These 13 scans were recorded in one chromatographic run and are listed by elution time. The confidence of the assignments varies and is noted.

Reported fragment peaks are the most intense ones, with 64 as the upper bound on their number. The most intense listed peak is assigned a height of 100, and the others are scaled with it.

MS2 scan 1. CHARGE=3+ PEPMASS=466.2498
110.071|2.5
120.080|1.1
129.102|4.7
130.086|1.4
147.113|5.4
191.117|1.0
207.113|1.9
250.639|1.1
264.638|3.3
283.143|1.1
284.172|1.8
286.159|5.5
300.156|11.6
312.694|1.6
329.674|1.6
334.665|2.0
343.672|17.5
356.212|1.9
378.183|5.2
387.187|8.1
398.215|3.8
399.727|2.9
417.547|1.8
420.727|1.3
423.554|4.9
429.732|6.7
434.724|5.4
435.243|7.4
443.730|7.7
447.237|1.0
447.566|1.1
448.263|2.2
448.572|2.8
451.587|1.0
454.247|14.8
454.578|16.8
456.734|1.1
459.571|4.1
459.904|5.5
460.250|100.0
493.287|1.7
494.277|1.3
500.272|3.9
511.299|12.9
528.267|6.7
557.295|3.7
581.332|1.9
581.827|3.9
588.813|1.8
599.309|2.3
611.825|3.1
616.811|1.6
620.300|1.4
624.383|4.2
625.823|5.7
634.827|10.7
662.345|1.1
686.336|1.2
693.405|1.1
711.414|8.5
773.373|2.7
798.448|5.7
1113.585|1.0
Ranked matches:
#1 SFRHASSILNHK [strong]
PTMs: none; Elemental formula: C61H97N21O17; Bond coverage: 9 of 11
Explained peaks: 110.071 is H immonium | 120.080 is F immonium | 129.102 is y1-H2O | 130.086 is y1-NH3 | 147.113 is y1 | 207.113 is a2 | 264.638 is b4++ | 284.172 is y2 | 300.156 is b5++ | 312.694 is y5++ | 334.665 is b6-H2O++ | 343.672 is b6++ | 356.212 is y6++ | 378.183 is b7-H2O++ | 387.187 is b7++ | 398.215 is y3 | 399.727 is y7++ | 434.724 is b8-H2O++ | 435.243 is y8++ | 443.730 is b8++ | 460.250 is prec-H2O+++ | 493.287 is y4-H2O | 494.277 is y4-NH3 | 500.272 is b9++ | 511.299 is y4 | 528.267 is b4 | 557.295 is b10++ | 581.827 is y10++ | 599.309 is b5 | 624.383 is y5 | 625.823 is b11++ | 686.336 is b6 | 693.405 is y6-H2O | 711.414 is y6 | 773.373 is b7 | 798.448 is y7 | 1113.585 is b10

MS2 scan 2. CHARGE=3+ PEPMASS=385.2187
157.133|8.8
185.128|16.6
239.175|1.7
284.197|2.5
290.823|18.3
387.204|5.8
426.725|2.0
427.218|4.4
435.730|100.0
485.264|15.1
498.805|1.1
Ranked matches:
#1 ALVPGGSPRGSR [strong]
PTMs: none; Elemental formula: C48H84N18O15; Bond coverage: 3 of 11
Explained peaks: 157.133 is a2 | 185.128 is b2 | 284.197 is b3 | 290.823 is y9+++ | 387.204 is y8++ | 426.725 is y9-H2O++ | 427.218 is y9-NH3++ | 435.730 is y9++ | 485.264 is y10++

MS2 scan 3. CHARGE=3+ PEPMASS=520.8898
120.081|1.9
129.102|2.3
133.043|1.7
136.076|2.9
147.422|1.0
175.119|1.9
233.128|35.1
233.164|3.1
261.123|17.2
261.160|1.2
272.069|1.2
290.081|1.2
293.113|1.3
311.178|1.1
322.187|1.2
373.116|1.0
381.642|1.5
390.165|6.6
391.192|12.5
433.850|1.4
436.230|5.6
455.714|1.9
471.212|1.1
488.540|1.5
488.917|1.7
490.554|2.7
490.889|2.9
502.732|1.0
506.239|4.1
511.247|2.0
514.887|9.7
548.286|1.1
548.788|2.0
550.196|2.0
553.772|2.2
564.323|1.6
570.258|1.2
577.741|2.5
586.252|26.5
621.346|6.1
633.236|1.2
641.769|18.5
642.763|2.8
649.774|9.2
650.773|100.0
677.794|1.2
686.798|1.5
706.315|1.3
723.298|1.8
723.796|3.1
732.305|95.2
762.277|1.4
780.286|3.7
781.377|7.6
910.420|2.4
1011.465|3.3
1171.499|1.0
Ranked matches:
#1 PYEC[Carbamidomethyl]TEC[Carbamidomethyl]GKNFR [very strong]
PTMs: carbamidomethylation on C4 and carbamidomethylation on C7; Elemental formula: C65H97N19O22S2; Bond coverage: 11 of 11
Explained peaks: 120.081 is F immonium | 133.043 is C(cam) immonium | 136.076 is Y immonium | 175.119 is y1 | 233.128 is a2 | 261.123 is b2 | 272.069 is internal EC[Carbamidomethyl]-H2O | 290.081 is internal EC[Carbamidomethyl] | 293.113 is internal YE | 311.178 is y5++ | 322.187 is y2 | 390.165 is b3 | 391.192 is y6++ | 436.230 is y3 | 455.714 is y7++ | 488.540 is y11+++ | 506.239 is y8++ | 514.887 is prec-H2O+++ | 550.196 is b4 | 564.323 is y4 | 577.741 is y9-NH3++ | 586.252 is y9++ | 621.346 is y5 | 633.236 is b5-H2O | 641.769 is y10-H2O++ | 650.773 is y10++ | 723.298 is y11-H2O++ | 723.796 is y11-NH3++ | 732.305 is y11++ | 762.277 is b6-H2O | 780.286 is b6 | 781.377 is y6 | 910.420 is y7 | 1011.465 is y8 | 1171.499 is y9

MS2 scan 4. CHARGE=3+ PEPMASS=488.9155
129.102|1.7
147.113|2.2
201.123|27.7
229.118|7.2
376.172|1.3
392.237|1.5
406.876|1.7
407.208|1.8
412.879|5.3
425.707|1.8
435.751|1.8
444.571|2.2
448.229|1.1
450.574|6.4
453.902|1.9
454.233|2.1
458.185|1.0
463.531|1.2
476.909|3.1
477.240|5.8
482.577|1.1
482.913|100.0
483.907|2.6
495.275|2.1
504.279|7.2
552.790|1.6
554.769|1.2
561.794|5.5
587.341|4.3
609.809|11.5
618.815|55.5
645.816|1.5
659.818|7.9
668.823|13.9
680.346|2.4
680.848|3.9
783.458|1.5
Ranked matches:
#1 DINDHSPVFRHK [very strong]
PTMs: none; Elemental formula: C64H97N21O19; Bond coverage: 8 of 11
Explained peaks: 129.102 is y1-H2O | 147.113 is y1 | 201.123 is a2 | 229.118 is b2 | 392.237 is y6++ | 412.879 is y10+++ | 435.751 is y7++ | 450.574 is y11+++ | 458.185 is b4 | 482.913 is prec-H2O+++ | 495.275 is y8-H2O++ | 504.279 is y8++ | 552.790 is y9-H2O++ | 561.794 is y9++ | 587.341 is y4 | 609.809 is y10-H2O++ | 618.815 is y10++ | 659.818 is b11++ | 783.458 is y6

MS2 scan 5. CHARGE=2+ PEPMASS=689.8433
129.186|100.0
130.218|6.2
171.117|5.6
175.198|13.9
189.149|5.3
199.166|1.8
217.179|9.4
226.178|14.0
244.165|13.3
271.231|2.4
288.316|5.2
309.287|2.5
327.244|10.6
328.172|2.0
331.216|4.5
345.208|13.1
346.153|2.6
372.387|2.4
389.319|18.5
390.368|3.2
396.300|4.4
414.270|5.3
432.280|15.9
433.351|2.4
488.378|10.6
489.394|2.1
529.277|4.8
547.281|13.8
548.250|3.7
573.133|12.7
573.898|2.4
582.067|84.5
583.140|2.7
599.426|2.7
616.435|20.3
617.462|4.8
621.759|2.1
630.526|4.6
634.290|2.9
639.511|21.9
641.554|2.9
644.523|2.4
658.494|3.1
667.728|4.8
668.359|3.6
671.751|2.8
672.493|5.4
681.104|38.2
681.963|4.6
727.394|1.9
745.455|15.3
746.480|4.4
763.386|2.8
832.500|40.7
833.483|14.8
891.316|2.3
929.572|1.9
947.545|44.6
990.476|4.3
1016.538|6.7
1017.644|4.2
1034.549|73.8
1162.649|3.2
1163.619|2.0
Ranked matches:
#1 TDKSDSEQVTLR [weak]
Explained peaks: nothing assigned

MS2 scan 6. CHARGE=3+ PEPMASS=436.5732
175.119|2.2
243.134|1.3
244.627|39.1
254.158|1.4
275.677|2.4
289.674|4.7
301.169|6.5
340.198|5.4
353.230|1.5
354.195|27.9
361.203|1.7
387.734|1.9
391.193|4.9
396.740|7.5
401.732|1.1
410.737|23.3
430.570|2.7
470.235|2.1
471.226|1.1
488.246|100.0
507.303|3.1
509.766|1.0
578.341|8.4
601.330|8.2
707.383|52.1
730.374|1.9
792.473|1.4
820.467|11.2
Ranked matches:
#1 PRVPGAELPTDR [very strong]
PTMs: none; Elemental formula: C56H94N18O18; Bond coverage: 8 of 11
Explained peaks: 175.119 is y1 | 243.134 is internal EL | 244.627 is y4++ | 254.158 is b2 | 289.674 is b6++ | 301.169 is y5++ | 353.230 is b3 | 354.195 is b7++ | 391.193 is y3 | 401.732 is b8-H2O++ | 410.737 is b8++ | 430.570 is prec-H2O+++ | 470.235 is y4-H2O | 488.246 is y4 | 507.303 is b5 | 578.341 is b6 | 601.330 is y5 | 707.383 is b7 | 730.374 is y6 | 792.473 is a8 | 820.467 is b8

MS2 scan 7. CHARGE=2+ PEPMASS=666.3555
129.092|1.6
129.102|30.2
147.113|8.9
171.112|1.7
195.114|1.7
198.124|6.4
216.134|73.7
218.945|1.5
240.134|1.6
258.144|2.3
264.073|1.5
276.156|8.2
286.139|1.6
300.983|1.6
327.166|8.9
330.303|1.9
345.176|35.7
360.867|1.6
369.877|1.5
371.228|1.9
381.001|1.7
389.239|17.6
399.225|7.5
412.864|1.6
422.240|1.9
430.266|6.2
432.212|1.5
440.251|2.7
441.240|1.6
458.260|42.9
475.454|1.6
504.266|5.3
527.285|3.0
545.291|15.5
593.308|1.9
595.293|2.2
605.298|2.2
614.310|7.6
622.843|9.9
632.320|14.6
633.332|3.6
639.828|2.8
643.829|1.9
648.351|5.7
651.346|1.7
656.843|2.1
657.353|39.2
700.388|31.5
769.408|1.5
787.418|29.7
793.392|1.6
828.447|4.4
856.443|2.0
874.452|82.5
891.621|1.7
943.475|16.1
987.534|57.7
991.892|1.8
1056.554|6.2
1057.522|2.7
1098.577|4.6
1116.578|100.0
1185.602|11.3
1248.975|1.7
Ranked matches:
#1 SKEISSPVDLEK [very strong]
PTMs: none; Elemental formula: C57H98N14O22; Bond coverage: 10 of 11
Explained peaks: 129.102 is y1-H2O | 147.113 is y1 | 198.124 is b2-H2O | 216.134 is b2 | 258.144 is y2-H2O | 276.156 is y2 | 327.166 is b3-H2O | 345.176 is b3 | 371.228 is y3-H2O | 389.239 is y3 | 430.266 is a4 | 440.251 is b4-H2O | 441.240 is b4-NH3 | 458.260 is b4 | 504.266 is y4 | 527.285 is b5-H2O | 545.291 is b5 | 593.308 is b11++ | 614.310 is b6-H2O | 622.843 is y11++ | 632.320 is b6 | 657.353 is prec-H2O++ | 700.388 is y6 | 769.408 is y7-H2O | 787.418 is y7 | 828.447 is b8 | 856.443 is y8-H2O | 874.452 is y8 | 943.475 is b9 | 987.534 is y9 | 1056.554 is b10 | 1098.577 is y10-H2O | 1116.578 is y10 | 1185.602 is b11

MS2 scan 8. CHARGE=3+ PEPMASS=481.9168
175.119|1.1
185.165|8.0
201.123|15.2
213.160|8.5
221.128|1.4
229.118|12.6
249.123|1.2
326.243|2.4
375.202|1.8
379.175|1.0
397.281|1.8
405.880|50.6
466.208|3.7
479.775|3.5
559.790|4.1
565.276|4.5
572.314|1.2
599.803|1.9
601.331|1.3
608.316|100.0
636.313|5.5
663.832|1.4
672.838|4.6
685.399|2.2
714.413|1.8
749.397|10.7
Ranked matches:
#1 VEPC[Carbamidomethyl]SAIRNLER [strong]
PTMs: carbamidomethylation on C4; Elemental formula: C59H102N20O20S; Bond coverage: 5 of 11
Explained peaks: 175.119 is y1 | 201.123 is a2 | 229.118 is b2 | 405.880 is y10+++ | 479.775 is y8++ | 559.790 is y9++ | 599.803 is y10-NH3++ | 608.316 is y10++ | 663.832 is y11-H2O++ | 672.838 is y11++

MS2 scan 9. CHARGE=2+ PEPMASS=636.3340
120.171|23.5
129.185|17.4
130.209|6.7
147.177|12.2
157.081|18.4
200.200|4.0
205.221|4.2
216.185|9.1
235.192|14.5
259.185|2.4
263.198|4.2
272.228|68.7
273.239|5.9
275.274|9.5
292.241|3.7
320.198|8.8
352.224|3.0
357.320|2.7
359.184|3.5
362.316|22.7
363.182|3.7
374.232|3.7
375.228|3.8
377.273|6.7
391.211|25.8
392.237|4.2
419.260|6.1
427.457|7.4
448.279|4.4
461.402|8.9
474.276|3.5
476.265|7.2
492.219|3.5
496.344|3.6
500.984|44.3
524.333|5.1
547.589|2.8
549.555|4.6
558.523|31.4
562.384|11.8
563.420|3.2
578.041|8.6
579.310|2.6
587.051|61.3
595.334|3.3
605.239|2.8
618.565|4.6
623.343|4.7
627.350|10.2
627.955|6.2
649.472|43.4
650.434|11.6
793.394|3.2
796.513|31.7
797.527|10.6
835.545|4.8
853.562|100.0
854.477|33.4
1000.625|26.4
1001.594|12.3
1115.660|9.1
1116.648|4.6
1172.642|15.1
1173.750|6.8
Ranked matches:
#1 VGDFGFSTVSKK [weak]
Explained peaks: nothing assigned

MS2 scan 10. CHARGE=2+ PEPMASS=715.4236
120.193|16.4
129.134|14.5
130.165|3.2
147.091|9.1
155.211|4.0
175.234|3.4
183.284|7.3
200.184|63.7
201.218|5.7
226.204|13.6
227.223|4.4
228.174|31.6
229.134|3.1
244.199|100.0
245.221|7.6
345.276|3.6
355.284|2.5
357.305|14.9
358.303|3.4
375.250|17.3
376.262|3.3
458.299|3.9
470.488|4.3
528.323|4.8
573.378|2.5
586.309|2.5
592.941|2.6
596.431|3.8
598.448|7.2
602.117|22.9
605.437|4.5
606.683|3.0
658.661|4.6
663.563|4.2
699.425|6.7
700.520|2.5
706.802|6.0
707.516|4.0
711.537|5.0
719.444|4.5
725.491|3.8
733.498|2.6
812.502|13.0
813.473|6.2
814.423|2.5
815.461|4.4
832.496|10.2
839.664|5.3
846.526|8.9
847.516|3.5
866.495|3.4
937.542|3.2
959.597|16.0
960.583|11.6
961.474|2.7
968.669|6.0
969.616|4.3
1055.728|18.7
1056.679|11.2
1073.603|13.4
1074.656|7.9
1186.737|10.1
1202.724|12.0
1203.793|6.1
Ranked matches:
#1 NLFSEQLKIIPK [strong]
PTMs: none; Elemental formula: C67H112N16O18; Bond coverage: 3 of 11
Explained peaks: 528.323 is y9++ | 814.423 is b7-H2O | 1073.603 is b9 | 1202.724 is y10

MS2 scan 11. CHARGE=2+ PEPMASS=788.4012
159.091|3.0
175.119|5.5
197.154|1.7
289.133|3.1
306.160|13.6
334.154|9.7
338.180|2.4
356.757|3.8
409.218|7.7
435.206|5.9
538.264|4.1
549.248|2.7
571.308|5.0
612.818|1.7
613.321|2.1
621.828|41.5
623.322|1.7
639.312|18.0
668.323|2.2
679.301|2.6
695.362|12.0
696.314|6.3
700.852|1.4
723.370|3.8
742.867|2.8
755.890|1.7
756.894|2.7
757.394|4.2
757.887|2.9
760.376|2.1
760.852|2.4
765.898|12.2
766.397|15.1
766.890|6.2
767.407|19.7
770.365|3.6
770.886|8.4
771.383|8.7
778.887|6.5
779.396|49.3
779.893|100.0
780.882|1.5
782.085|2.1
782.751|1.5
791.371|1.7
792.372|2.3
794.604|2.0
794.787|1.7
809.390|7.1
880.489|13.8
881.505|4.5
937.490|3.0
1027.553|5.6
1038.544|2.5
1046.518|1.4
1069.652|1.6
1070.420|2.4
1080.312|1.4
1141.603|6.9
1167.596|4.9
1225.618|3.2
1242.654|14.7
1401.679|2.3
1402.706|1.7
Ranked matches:
#1 WFTNFLKTEAYR [very strong]
PTMs: none; Elemental formula: C76H106N18O19; Bond coverage: 11 of 11
Explained peaks: 159.091 is W immonium | 175.119 is y1 | 306.160 is a2 | 334.154 is b2 | 338.180 is y2 | 409.218 is y3 | 435.206 is b3 | 538.264 is y4 | 549.248 is b4 | 571.308 is y9++ | 612.818 is y10-H2O++ | 613.321 is y10-NH3++ | 621.828 is y10++ | 639.312 is y5 | 668.323 is a5 | 695.362 is y11++ | 696.314 is b5 | 767.407 is y6 | 779.396 is prec-H2O++ | 779.893 is prec-NH3++ | 792.372 is b6-NH3 | 809.390 is b6 | 880.489 is y7 | 937.490 is b7 | 1027.553 is y8 | 1038.544 is b8 | 1141.603 is y9 | 1167.596 is b9 | 1225.618 is y10-NH3 | 1242.654 is y10 | 1401.679 is b11

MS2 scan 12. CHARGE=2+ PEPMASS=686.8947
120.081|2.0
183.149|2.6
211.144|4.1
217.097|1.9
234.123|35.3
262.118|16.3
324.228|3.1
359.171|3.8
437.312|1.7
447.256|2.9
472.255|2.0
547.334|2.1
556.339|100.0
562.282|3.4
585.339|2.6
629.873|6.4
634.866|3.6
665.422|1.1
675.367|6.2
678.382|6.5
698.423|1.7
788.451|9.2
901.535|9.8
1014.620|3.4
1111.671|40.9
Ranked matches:
#1 NFPIILIDGKDK [very strong]
PTMs: none; Elemental formula: C64H105N15O18; Bond coverage: 8 of 11
Explained peaks: 120.081 is F immonium | 183.149 is internal PI-CO | 211.144 is internal PI | 234.123 is a2 | 262.118 is b2 | 324.228 is internal PII | 359.171 is b3 | 437.312 is internal PIIL | 447.256 is y4 | 472.255 is b4 | 562.282 is y5 | 585.339 is b5 | 629.873 is y11++ | 665.422 is internal PIILID | 675.367 is y6 | 678.382 is prec-NH3++ | 698.423 is b6 | 788.451 is y7 | 901.535 is y8 | 1014.620 is y9

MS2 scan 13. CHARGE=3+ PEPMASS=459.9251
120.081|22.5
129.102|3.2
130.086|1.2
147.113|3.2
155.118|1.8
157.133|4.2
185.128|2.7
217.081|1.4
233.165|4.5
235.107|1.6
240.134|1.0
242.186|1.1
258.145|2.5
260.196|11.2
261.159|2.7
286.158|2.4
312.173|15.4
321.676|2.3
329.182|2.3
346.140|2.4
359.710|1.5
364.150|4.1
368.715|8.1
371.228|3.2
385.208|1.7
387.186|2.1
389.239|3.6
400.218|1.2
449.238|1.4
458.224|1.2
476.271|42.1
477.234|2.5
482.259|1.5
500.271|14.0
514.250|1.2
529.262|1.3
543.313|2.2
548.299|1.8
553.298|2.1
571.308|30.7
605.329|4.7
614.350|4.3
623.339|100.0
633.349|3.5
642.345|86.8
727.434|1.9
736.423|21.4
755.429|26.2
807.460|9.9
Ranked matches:
#1 KEELAALFSELK [very strong]
PTMs: none; Elemental formula: C63H104N14O20; Bond coverage: 10 of 11
Explained peaks: 120.081 is F immonium | 129.102 is y1-H2O | 130.086 is y1-NH3 | 147.113 is y1 | 157.133 is internal LA-CO | 185.128 is internal LA | 217.081 is internal SE | 233.165 is internal LF-CO | 235.107 is internal FS | 240.134 is b2-H2O | 242.186 is y2-H2O | 258.145 is b2 | 260.196 is y2 | 261.159 is internal LF | 286.158 is b5++ | 312.173 is y5++ | 321.676 is b6++ | 346.140 is internal FSE-H2O | 359.710 is y6-H2O++ | 364.150 is internal FSE | 368.715 is y6++ | 371.228 is y3-H2O | 385.208 is internal ELAA | 387.186 is b3 | 389.239 is y3 | 476.271 is y4 | 477.234 is internal LFSE | 482.259 is b4-H2O | 500.271 is b4 | 543.313 is a5 | 553.298 is b5-H2O | 571.308 is b5 | 605.329 is y5-H2O | 614.350 is a6 | 623.339 is y5 | 642.345 is b6 | 727.434 is a7 | 736.423 is y6 | 755.429 is b7 | 807.460 is y7

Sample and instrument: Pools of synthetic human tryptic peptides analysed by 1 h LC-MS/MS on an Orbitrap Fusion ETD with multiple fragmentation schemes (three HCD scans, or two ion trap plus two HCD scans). Conditions of this sample: run type: standard. Peptides were fragmented with HCD. The sample consists of synthetic peptides.